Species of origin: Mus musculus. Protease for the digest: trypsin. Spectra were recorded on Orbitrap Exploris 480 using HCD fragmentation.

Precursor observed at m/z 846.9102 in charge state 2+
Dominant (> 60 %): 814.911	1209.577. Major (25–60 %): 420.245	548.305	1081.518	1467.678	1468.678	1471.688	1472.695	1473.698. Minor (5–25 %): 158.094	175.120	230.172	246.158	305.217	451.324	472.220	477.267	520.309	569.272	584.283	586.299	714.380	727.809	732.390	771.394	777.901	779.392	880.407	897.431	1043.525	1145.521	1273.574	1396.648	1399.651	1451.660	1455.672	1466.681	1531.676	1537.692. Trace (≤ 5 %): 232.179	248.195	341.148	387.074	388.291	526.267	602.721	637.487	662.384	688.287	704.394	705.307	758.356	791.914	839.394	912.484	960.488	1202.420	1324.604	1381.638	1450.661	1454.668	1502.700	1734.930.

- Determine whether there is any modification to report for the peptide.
  Yes, report a TMTpro tag on the N-terminus and oxidation on M8.

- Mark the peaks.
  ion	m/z
y1 +R	175.120
y2 +A	246.158
y5 +PNE	586.299
y10	1145.521
y12 +GA	1273.574
b1 +[TMTpro]-D	420.245
b2 +G	477.267
b3 +A	548.305
b5 +PS	732.390
b7 +PM	960.488
y1-NH3	158.094
y4-NH3	472.220
y5-NH3	569.272
y8-CH4SO	897.431
y10-CH4SO	1081.518
y12-CH4SO	1209.577
b5-H2O	714.380
b8-CH4SO	1043.525
a3	520.309
a5	704.394
p-CH4SO++	814.911
int. PNE	341.148
intact tag	305.217

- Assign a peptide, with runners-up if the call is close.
  [TMTpro]-DGAPSPMM[Oxidation]PNEAR
Probability correct: 85%
Also possible: [TMTpro]-DGAPSPM[Oxidation]MPNEAR, 10%
The site of the modification is ambiguous.

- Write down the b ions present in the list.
  b1, b2, b3, b5 and b7.

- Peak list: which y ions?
  y1, y2, y5, y10 and y12.

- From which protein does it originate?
  DNA-directed RNA polymerase II subunit RPB2 (Polr2b, Q8CFI7), residues 102 to 114.

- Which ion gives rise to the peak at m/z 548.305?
  You are looking at b3 at m/z 548.305, which corresponds to the first 3 residues (DGA), charge 1+.